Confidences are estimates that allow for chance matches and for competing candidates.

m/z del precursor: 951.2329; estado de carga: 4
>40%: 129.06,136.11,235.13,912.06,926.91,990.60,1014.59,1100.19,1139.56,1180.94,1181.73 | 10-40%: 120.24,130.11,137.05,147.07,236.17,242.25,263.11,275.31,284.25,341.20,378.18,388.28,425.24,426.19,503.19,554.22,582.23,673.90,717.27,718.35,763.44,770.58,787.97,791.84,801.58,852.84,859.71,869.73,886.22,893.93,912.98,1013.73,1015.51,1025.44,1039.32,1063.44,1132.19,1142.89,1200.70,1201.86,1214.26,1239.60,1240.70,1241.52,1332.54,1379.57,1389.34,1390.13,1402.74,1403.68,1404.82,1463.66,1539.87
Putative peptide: YVDQGGNKRPGAFAIYLEPWHYDVFDFLDLKK
Confidence in the match: 99%
Runners-up: none
Monoisotopic mass: 3800.8991 Da
Mass error: +0.9 ppm
Explained intensity: 53%
Measured neutral mass: 3800.902 Da
Identified fragments:
120.24  immonium F
129.06  y1-H2O
136.11  immonium Y
147.07  y1
235.13  a2
263.11  b2
275.31  y2
378.18  b3
388.28  y3
503.19  y4
717.27  b7-NH3
763.44  y6
770.58  y12++
787.97  b15++
869.73  b16++
912.06  y14++
990.60  b18++
1025.44  y8
1039.32  b19++
1132.19  b20++
1180.94  y30+++
1200.70  b21++
1239.60  y10
1240.70  y10 iso1
1389.34  b24++
1402.74  y11
1403.68  y11 iso1
1539.87  y12

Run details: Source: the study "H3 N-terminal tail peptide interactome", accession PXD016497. The origin of the sample is Xenopus laevis. Conditions of this sample: material: egg extract; extract: biotinylated H3.3 N-terminal tail peptide pull-down, streptavidin beads. The protein sample was treated with trypsin for digestion. Fragmentation: HCD; instrument: Orbitrap Fusion. Fragments were measured at unit resolution, so match them within 0.5 m/z.